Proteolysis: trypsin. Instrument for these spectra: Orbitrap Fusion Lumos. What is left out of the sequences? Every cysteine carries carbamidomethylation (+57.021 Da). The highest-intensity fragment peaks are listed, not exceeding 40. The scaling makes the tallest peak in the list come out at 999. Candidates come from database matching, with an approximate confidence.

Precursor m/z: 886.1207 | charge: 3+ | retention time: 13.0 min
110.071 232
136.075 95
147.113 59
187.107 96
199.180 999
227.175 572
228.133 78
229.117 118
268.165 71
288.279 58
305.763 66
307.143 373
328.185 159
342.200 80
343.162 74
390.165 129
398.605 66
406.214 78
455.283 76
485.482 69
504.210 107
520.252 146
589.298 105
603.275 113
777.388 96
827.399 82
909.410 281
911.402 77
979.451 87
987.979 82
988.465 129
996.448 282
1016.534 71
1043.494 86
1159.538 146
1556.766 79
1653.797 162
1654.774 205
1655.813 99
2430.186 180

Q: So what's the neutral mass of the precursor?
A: 2655.340 Da; that is (m/z − 1.00728) times 3.

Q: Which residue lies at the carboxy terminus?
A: Lysine, i.e. K.

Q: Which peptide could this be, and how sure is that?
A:
  LILDVQPSHPGLLNYSPYENVCK (prob. 99%)

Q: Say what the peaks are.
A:
199.180  a2+
227.175  b2+
307.143  y2+
996.448  y8+
909.410  y7+
110.071  immonium H
2430.186  y21+
1653.797  y14+
328.185  LDV internal
520.252  y4+
390.165  PYE internal
229.117  LD internal
603.275  PYENV internal
504.210  PYEN internal
136.075  immonium Y
979.451  y17-NH3++
1043.494  y18-NH3++
987.979  y17++
827.399  y14++
1556.766  y13+
406.214  y3+
228.133  VQ internal
455.283  b4+
343.162  DVQ internal
268.165  PGL internal
147.113  y1+

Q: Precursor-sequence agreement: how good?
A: The calculated m/z equals 886.1195; accordingly, the error equals +1.4 ppm.